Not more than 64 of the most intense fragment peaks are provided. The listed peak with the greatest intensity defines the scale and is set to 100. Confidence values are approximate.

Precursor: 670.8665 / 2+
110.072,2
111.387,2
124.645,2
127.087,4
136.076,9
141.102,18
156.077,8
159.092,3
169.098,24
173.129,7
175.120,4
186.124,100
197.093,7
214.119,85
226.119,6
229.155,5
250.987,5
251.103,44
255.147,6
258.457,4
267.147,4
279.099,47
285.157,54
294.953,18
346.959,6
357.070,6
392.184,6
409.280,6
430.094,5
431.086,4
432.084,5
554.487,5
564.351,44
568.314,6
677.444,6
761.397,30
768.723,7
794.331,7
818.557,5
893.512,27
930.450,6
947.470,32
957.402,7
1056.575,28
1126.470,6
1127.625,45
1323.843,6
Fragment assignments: {"y1": 156.077, "y2": 255.147, "y5": 564.351, "y6": 677.444, "y8": 893.512, "y9": 1056.575, "b2": 214.119, "b3": 285.157, "b2-NH3": 197.093, "b3-H2O": 267.147, "a2": 186.124, "int YD-CO": 251.103, "int YD": 279.099, "int PIVV": 409.280, "imm. H": 110.072, "imm. Y": 136.076}
Ranked matches:
- NVAYDTLPIVVH (confidence 99%)
Monoisotopic mass: 1339.7136 Da | Neutral mass: 1339.718 Da | Order not shown by the fragments: N1-V2, D5-T6, P8-V10

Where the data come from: The sample analysed here came from Homo sapiens. The method of fragmentation was HCD.